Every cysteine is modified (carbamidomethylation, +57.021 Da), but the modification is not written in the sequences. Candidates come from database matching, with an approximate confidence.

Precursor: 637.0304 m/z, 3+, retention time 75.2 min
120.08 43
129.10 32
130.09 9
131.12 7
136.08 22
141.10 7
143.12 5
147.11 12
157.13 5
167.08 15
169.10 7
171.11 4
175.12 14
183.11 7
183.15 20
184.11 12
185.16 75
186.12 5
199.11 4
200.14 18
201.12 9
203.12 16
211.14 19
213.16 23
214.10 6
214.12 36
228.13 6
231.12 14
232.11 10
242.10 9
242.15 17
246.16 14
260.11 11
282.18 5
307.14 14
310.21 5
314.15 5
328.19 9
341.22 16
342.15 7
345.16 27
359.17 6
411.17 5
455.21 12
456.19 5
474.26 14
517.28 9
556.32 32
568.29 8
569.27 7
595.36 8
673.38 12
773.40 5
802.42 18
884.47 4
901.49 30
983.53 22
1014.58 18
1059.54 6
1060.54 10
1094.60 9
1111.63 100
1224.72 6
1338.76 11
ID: VLQMVNLPLVERPICK
Confidence: 0.99
PTMs: only the fixed ones | Chemical formula: C85H149N23O22S2 | Monoisotopic mass: 1908.0689 Da | Error: +0.2 ppm | Explained intensity: 68% | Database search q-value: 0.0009 | Precursor neutral mass: 1908.069 Da | Specificity: one end was not made by the enzyme | Order not shown by the fragments: V1-L2, M4-V5, P13-I14
Peak identities:
147.11 → y1
307.14 → y2
517.28 → y4
673.38 → y5
802.42 → y6
901.49 → y7
1014.58 → y8
1111.63 → y9
556.32 → y9(2+)
1224.72 → y10
1338.76 → y11
213.16 → b2
341.22 → b3
129.10 → y1-H2O
130.09 → y1-NH3
884.47 → y7-NH3
1094.60 → y9-NH3
185.16 → a2
183.15 → int(LP-CO)
186.12 → int(VN-CO)
200.14 → int(NL-CO)
203.12 → int(MV-CO)
211.14 → int(LP)
214.12 → int(VN)
228.13 → int(NL)
231.12 → int(MV)
232.11 → int(QM-CO)
242.15 → int(LQ)
260.11 → int(QM)
310.21 → int(PLV)
345.16 → int(MVN)
359.17 → int(QMV)
595.36 → int(PLVER)

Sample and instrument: Cleaved with trypsin. Spectrometer: Q Exactive.